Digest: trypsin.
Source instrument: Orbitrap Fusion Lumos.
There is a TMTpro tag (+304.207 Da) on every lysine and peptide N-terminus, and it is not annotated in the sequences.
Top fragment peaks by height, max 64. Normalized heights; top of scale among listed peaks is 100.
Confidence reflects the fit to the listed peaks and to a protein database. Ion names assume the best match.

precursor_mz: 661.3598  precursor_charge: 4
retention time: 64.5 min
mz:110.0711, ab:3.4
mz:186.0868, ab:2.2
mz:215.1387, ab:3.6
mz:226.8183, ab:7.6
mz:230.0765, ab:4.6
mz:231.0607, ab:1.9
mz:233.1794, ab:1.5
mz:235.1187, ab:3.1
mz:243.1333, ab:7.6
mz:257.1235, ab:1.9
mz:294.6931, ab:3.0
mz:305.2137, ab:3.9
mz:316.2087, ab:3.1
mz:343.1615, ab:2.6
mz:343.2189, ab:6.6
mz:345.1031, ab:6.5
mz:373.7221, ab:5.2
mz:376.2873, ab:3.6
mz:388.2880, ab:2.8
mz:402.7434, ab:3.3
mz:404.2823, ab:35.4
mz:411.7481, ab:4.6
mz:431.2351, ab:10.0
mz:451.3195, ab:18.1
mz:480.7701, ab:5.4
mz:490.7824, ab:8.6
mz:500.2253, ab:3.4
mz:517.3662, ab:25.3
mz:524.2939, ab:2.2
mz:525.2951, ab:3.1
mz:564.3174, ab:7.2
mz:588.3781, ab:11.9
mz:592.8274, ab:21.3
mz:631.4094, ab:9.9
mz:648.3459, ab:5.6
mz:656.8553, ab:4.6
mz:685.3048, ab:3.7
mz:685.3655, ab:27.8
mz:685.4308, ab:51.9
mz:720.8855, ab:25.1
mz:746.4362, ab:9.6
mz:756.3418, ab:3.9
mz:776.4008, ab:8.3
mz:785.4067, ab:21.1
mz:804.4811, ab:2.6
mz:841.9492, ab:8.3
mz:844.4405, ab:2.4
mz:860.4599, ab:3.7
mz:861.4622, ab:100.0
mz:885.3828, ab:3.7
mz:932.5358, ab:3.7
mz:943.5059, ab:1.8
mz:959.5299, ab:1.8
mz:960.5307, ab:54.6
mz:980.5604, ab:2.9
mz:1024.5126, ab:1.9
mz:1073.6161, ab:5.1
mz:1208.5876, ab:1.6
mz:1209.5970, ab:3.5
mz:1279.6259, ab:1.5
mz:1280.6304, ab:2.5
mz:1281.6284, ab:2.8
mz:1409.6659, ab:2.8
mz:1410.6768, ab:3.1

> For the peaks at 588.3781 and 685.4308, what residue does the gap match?
The peaks are 97.0527 apart, matching proline (P) with residue mass 97.0528.

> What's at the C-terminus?
K, that is, lysine.

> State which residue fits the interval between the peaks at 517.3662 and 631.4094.
gap=114.0432; residue=asparagine (N); residue mass=114.0429

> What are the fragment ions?
y1 +K 451.3195, y2 +H 588.3781, y2²⁺ 294.6931, y3 +P 685.4308, y3²⁺ 343.2189, y4²⁺ +H 411.7481, y6 +GT 980.5604, y6²⁺ 490.7824, y7²⁺ +F 564.3174, y8²⁺ +G 592.8274, y9²⁺ +Q 656.8553, y10²⁺ +G 685.3655, y11²⁺ +A 720.8855, y12²⁺ +E 785.4067, y13²⁺ +I 841.9492, b1 +V 404.2823, b2 +I 517.3662, b3 +N 631.4094, b4 +D 746.4362, b5 +D 861.4622, b6 +V 960.5307, b7 +I 1073.6161, y4-H2O 804.4811, y9-NH3²⁺ 648.3459, y12-H2O²⁺ 776.4008, b5-NH3 844.4405, b6-NH3 943.5059, a1 376.2873, a6 932.5358, int(GQ) 186.0868, int(IE-CO) 215.1387, int(ND) 230.0765, int(DD) 231.0607, int(HP) 235.1187, int(IE) 243.1333, int(AGQ) 257.1235, int(IND) 343.1615, int(NDD) 345.1031, H immonium 110.0711, cleaved tag 305.2137

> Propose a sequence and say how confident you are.
VINDDVIEAGQGFGTHPHK 99%

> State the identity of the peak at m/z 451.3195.
The peak at m/z 451.3195 comes from y1, that is, the last residue (K), charge 1+.

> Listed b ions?
b1, b2, b3, b4, b5, b6 and b7.

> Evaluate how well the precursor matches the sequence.
The calculated m/z comes out at 661.3600, for an error of -0.3 ppm.